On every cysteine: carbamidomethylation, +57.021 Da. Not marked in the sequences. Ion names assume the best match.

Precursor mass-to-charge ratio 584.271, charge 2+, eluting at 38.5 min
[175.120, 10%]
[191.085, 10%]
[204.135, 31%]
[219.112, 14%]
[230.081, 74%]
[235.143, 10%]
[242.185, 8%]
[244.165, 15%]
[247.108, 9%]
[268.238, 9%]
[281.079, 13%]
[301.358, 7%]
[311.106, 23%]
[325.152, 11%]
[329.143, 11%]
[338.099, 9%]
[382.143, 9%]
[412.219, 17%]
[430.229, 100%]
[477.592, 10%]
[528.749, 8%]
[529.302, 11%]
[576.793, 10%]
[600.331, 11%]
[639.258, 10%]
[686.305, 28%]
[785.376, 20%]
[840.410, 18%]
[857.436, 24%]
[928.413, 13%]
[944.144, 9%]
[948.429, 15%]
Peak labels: y2 204.135, b2-CH4SO 247.108, b2 311.106, int QEA 329.143, y4-H2O 412.219, y4 430.229, y5 529.302, y6 600.331, y8-NH3 840.410, y8 857.436
Best candidate: YM[Oxidation]QEAVPEGK, firm
Monoisotopic mass: 1166.5278 Da | Share of listed intensity explained: 44% | Protein's organism: Aquifex aeolicus | Measured neutral mass: 1166.527 Da | Order not shown by the fragments: Y1-M2, Q3-E4, P7-E8, G9-K10

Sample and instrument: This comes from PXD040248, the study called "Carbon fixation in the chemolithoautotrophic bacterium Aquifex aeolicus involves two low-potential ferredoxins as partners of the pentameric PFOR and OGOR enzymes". Biological source: Aquifex aeolicus. Sample conditions: strain: VF5; material: cells; medium: SME mineral medium with thiosulfate under H2/CO2; time: late exponential phase; extract: total protein extract (5% SDS), S-Trap digestion. The sample was digested using trypsin. Instrument: Q Exactive, HCD.